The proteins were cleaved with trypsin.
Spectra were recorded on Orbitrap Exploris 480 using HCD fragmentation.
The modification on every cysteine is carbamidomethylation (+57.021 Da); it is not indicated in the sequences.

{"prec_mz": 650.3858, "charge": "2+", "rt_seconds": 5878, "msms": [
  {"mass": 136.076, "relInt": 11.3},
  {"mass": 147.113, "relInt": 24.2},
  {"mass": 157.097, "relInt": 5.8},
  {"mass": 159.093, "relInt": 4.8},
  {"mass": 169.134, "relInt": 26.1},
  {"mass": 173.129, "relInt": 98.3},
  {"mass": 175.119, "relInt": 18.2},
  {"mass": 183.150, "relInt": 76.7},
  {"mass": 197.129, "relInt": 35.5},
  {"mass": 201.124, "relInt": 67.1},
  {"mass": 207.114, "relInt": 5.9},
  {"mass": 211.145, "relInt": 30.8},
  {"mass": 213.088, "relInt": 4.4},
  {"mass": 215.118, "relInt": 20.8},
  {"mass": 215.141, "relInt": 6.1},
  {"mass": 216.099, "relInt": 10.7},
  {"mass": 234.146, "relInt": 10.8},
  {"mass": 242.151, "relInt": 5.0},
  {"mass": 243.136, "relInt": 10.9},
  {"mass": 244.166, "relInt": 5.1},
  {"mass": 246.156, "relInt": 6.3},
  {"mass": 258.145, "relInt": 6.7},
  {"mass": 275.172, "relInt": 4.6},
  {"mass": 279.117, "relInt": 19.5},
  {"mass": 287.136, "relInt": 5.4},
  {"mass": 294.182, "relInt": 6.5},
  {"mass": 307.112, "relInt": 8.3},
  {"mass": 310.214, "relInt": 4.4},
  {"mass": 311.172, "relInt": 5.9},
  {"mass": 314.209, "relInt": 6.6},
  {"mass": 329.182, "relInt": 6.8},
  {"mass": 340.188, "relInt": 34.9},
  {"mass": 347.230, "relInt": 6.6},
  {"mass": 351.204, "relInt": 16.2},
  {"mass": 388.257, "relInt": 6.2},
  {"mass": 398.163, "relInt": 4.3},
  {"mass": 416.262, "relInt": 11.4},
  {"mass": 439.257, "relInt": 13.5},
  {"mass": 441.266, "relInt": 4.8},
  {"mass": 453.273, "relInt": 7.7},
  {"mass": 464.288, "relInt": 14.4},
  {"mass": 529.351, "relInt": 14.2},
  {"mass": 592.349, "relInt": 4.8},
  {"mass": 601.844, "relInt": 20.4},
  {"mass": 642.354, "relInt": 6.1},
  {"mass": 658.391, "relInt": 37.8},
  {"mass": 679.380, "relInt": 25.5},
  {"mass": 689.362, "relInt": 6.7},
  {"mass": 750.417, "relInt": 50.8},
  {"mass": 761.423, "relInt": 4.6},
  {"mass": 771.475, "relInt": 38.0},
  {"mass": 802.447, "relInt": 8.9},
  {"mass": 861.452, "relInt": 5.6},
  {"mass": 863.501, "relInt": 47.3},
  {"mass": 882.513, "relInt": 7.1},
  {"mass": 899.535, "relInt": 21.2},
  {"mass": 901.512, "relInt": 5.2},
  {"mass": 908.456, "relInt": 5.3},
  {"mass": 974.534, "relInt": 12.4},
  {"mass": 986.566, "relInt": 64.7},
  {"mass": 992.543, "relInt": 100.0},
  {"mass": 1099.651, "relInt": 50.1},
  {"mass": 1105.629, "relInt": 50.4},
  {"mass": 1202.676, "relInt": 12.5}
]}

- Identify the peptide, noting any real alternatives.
  TVLSQIEIAVAR (prob. 0.99)

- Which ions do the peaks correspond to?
  173.129: a2; 175.119: y1; 201.124: b2; 242.151: internal AVA; 246.156: y2; 311.172: internal LSQ-H2O; 314.209: b3; 329.182: internal LSQ; 416.262: y4; 441.266: y8-H2O++; 529.351: y5; 658.391: y6; 771.475: y7; 882.513: y8-NH3; 899.535: y8; 986.566: y9; 1099.651: y10

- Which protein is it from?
  Pyridoxal phosphate homeostasis protein (693086, Q2F662), residues 25 to 36.

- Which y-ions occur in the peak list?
  y1, y2, y4, y5, y6, y7, y8, y9 and y10.